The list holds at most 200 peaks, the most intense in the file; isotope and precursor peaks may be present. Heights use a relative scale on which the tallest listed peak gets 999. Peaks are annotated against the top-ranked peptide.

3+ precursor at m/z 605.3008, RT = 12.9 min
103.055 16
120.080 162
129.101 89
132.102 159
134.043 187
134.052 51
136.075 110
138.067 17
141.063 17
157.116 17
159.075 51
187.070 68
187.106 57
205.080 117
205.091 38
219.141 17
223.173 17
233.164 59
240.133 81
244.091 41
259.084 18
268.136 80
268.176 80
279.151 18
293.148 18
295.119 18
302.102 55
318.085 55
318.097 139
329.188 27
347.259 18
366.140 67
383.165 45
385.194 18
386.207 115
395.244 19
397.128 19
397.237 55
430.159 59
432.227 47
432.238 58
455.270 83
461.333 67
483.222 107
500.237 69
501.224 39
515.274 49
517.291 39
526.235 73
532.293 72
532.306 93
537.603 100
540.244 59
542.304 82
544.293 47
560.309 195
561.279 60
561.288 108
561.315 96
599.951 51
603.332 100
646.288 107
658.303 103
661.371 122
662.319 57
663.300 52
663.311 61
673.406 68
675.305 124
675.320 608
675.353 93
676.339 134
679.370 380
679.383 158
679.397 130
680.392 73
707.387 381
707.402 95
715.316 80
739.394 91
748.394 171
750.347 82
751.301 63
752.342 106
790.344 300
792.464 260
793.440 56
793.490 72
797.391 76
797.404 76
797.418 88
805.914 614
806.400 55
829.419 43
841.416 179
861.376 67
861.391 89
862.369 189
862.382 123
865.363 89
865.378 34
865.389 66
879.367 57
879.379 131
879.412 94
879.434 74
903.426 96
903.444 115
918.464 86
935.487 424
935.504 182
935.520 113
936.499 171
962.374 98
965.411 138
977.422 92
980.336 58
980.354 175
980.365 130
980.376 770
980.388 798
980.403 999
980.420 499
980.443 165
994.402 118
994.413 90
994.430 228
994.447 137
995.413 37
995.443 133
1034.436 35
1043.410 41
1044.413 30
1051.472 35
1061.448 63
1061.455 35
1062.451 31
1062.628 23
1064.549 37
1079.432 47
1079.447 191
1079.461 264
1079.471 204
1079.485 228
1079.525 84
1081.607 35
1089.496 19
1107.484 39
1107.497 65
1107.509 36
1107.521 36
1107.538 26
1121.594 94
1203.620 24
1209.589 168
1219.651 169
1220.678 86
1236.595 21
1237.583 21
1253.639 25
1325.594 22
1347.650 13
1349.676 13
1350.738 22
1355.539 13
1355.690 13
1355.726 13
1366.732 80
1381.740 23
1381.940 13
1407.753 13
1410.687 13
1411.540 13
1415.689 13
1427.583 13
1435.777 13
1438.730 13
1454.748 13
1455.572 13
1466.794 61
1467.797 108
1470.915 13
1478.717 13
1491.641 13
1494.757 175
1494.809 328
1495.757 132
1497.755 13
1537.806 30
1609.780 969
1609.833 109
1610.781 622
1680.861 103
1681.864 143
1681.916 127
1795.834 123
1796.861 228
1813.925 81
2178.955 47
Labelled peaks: y1 +D = 134.043; y2 +A = 205.080; y7 = 879.412; y8 +D = 994.430; y9 +L = 1107.509; b5 = 560.309; b6 +F = 707.387; b8 +LD = 935.487; b10 +QR = 1219.651; b11 +F = 1366.732; b12 +Q = 1494.757; b13 +D = 1609.833; b14 +A = 1680.861; y2-H2O = 187.070; y3-H2O = 302.102; y4-H2O = 430.159; y7-H2O = 861.391; y7-NH3 = 862.369; y9-H2O = 1089.496; b2-NH3 = 268.176; b4-H2O = 455.270; b5-H2O = 542.304; b8-NH3 = 918.464; b11-NH3 = 1349.676; b11-NH3(2+) = 675.353; b12-NH3(2+) = 739.394; a12 = 1466.794; imm(F) = 120.080; b5 iso1 = 561.315; a12 iso1 = 1467.797; b12 iso1 = 1495.757; b14 iso1 = 1681.864
Top candidate: RKTSSFLDQRFQDAD (confidence 99%)
Bonds covered: 9 of 14; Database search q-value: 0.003; From protein: Endothelin-converting enzyme 1 (ECE1, P42892); Position in protein: 400-414; Taxon: Homo sapiens; Residues whose order the peaks leave open: R1-S5, Q9-R10

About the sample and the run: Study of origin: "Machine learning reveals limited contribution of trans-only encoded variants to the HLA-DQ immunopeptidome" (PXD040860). Organism: Homo sapiens. Conditions of this sample: run type: fraction series; material: HLA-homozygous B lymphoblastoid cells; medium: RPMI with 15% fetal bovine serum and sodium pyruvate; extract: HLA-DQ-bound peptides (SPVL3 antibody affinity eluate); fraction: RP-HPLC fraction 19. No digest: the peptides were measured without adding a protease. The peptides were measured on TripleTOF 5600.